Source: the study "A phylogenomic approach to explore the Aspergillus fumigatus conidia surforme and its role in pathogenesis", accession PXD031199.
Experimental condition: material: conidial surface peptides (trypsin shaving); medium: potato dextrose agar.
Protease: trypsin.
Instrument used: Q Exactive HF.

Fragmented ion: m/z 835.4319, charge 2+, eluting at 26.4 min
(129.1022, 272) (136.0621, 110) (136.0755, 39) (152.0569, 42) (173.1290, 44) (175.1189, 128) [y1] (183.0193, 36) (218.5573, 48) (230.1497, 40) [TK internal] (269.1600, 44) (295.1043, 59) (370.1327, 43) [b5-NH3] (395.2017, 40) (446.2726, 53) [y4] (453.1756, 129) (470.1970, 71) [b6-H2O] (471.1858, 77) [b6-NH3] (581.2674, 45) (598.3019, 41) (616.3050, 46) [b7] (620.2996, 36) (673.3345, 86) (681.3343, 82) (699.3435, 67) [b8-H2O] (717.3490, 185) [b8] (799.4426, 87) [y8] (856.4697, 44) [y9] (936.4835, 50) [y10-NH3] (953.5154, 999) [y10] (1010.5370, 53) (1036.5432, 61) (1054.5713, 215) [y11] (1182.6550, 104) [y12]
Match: TGGNGTKTPGPGAQSALR
Confidence: 90%
Mods: none
Molecular formula: C68H116N24O25
Error: -3.1 ppm
Cleavages seen: 7 of 17
Observed mass: 1668.849 Da
Peptide ends: one end was not made by the enzyme